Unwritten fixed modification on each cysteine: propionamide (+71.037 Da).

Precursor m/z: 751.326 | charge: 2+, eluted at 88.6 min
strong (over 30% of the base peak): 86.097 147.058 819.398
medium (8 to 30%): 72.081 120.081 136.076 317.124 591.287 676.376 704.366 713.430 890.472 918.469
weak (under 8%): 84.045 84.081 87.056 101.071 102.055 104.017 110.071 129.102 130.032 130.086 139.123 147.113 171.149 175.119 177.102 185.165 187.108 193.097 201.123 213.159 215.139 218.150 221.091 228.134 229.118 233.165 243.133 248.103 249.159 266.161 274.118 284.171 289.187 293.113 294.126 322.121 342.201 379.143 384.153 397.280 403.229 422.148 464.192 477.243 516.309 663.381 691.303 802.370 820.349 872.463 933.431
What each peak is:
84.045	E-18 immonium
84.081	K-17 immonium
86.097	L/I immonium
102.055	E immonium
110.071	H immonium
120.081	F immonium
129.102	y1-18
130.086	y1-17
136.076	Y immonium
147.113	y1
248.103	b2
266.161	y2-18
284.171	y2
422.148	b3
691.303	y5
820.349	y6
933.431	y7
Ranked matches:
  [+43.0058]-GFCFLEYEDHK 0.70
Observed mass: 1500.637 Da

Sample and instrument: The sample comes from Homo sapiens. Proof-of-concept study creating L-DOPA-containing peptides by enzymatic tyrosinase conversion of a whole-proteome digest, to support detection of L-DOPA misincorporation into proteins. A pooled digest of untreated SH-SY5Y neuroblastoma cells was analysed unconverted and after tyrosinase conversion at three enzyme-to-peptide ratios. The sample: strain: SH-SY5Y; material: cell lysate tryptic digest (pooled, untreated cells); treatment: none (unconverted control digest); dose: none. The peptides result from digestion with trypsin. The peptides were measured on Q Exactive.